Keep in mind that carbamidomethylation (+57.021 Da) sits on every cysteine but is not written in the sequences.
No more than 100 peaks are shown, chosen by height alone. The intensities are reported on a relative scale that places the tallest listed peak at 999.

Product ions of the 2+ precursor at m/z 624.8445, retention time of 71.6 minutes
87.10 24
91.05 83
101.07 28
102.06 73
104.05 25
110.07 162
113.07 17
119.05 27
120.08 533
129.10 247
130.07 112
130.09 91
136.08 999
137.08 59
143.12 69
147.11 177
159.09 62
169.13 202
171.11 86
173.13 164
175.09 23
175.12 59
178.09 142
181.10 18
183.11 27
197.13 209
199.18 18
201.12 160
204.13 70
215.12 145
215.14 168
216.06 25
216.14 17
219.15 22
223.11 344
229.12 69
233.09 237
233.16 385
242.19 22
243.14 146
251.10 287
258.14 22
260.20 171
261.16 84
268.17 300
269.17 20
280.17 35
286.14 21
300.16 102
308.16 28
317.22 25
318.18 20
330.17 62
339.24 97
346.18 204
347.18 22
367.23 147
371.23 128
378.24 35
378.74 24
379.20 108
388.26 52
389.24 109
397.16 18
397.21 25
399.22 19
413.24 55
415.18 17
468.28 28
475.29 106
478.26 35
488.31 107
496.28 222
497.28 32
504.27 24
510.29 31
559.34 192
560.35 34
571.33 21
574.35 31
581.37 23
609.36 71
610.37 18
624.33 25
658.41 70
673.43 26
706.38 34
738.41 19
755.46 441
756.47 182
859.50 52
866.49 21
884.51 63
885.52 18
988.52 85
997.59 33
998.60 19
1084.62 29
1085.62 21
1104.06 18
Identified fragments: 102.06 Imm-E | 120.08 Imm-F | 129.10 y1-H2O | 130.09 y1-NH3 | 147.11 y1 | 204.13 y2 | 233.16 a2 | 261.16 b2 | 317.22 y3 | 371.23 y4-NH3 | 388.26 y4 | 475.29 y5 | 574.35 y6 | 673.43 y7 | 988.52 y10
First choice: FIEGEVVSALGK
Est. probability: 99%
PTMs: none | Molecular formula: C57H93N13O18 | Theoretical neutral mass: 1247.6762 Da | Precursor error: -1.4 ppm | Share of listed intensity explained: 21% | Taxon: Felis catus | Residues the ladder does not order: F1-I2, E3-E5
Probably mixed in: YSLEPVAVELK (2+, m/z 624.34): 251.10 b2 | 260.20 y2 | 389.24 y3 | 488.31 y4 | 559.34 y5 | 658.41 y6 | 755.46 y7 | 884.51 y8 | 997.59 y9 | 1084.62 y10

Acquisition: This one is from Felis catus. Conditions of this sample: material: brain tissue; health: healthy. The proteins had been digested by trypsin. Mass spectrometer Q Exactive HF, fragmentation HCD.